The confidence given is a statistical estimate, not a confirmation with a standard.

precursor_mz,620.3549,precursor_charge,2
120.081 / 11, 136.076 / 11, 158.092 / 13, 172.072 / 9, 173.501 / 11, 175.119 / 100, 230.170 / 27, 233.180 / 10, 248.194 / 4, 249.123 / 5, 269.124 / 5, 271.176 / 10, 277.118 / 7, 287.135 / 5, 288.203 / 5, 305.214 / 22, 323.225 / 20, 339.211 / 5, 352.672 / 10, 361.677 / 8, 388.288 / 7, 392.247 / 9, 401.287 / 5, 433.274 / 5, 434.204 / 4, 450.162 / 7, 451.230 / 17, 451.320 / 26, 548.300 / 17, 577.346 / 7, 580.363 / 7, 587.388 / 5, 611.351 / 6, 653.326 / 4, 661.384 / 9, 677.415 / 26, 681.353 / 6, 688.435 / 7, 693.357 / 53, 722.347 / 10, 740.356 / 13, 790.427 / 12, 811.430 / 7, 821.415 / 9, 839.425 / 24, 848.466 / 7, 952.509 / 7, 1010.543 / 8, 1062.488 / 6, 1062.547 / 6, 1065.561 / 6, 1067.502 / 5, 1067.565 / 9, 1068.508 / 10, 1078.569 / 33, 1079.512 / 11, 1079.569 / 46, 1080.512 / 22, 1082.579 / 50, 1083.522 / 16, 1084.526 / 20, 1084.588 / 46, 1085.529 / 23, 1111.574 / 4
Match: [TMTpro]-SC[Carbamidomethyl]TSVILR (secure)
Monoisotopic mass: 1238.6977 Da | Bond coverage: 7 of 7 | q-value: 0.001 | Neutral mass: 1238.695 Da | Residues whose order the peaks leave open: none
Assigned peaks: y1-NH3+ = 158.09, y1+ = 175.12, y2-NH3+ = 271.18, y2+ = 288.20, intact tag = 305.21, b1+ = 392.25, y3+ = 401.29, y5+ = 587.39, p-H2O++ = 611.35, b3+ = 653.33, y6+ = 688.44, b4-H2O+ = 722.35, b4+ = 740.36, a5+ = 811.43, b5-H2O+ = 821.42, b5+ = 839.43, y7+ = 848.47, b6+ = 952.51

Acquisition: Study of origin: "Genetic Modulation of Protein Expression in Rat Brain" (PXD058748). Organism: Rattus norvegicus. Digestion protease: trypsin. The mass spectrometer used was Orbitrap Fusion, with HCD as the fragmentation method.